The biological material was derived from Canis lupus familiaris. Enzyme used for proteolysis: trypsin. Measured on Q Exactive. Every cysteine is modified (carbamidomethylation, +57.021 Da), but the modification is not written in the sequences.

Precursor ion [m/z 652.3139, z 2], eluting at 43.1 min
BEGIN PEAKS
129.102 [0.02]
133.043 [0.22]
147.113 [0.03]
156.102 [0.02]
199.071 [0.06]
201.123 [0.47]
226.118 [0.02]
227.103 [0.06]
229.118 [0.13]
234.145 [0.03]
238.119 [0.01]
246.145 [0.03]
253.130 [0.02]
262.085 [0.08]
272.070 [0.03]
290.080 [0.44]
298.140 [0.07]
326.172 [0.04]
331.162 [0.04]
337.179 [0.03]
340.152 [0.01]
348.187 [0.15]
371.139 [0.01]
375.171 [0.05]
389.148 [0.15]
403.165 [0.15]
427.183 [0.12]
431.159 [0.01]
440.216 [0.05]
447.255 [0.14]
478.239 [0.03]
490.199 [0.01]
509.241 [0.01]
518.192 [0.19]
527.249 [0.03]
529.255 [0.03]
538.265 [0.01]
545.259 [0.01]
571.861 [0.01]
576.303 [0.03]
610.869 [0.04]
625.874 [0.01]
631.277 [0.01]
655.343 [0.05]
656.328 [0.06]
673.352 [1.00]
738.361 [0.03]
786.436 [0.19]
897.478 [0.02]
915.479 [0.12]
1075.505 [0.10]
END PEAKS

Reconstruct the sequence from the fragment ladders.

The neutral mass calculated from the precursor m/z 652.3139 and charge 2+ is 1302.613 Da.

y ladder from the C-terminus, baseline water + proton = 19.018:
y1 147.113: +128.095 = K
y2 234.145: +87.032 = S
y3 348.187: +114.042 = N
y4 447.255: +99.068 = V
y5 576.303: +129.048 = E
y6 673.352: +97.049 = P
y7 786.436: +113.084 = L/I
y8 915.479: +129.043 = E
y9 1075.505: +160.026 = C(+57.02)
MH+ - last y ion: 228.12 = a mass that would fit D + L/I, or E + V

b-ion series, N-terminus onward, starting at 1.007 (a proton):
b2 229.118: +228.111 = a mass that would fit D + L/I, or E + V, or M + P
b3 389.148: +160.030 = C(+57.02)
b4 518.192: +129.044 = E
b5 631.277: +113.085 = L/I

Together the steps give (228.111 Da)CELPEVNSK, with each open stretch written as its mass. I and L are not distinguished.

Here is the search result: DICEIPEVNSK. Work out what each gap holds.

228.111 Da is DI, whose residues add up to 228.111.
The whole peptide comes to 1302.613 Da, against 1302.613 measured.

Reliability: 99%
Peak labels: {"y1": 147.113, "y2": 234.145, "y3": 348.187, "y4": 447.255, "y5": 576.303, "y6": 673.352, "y6++": 337.179, "y7": 786.436, "y8": 915.479, "y9": 1075.505, "b2": 229.118, "b3": 389.148, "b4": 518.192, "b5": 631.277, "y1-H2O": 129.102, "y3-NH3": 331.162, "y6-H2O": 655.343, "y6-NH3": 656.328, "y9-H2O++": 529.255, "b3-H2O": 371.139, "a2": 201.123, "a4": 490.199, "int PE": 227.103, "int CE-CO": 262.085, "int CE-H2O": 272.070, "int CE": 290.080, "int PEV": 326.172, "int ICE": 403.165, "int PEVN": 440.216, "int PEVNS": 527.249, "imm(C(cam))": 133.043}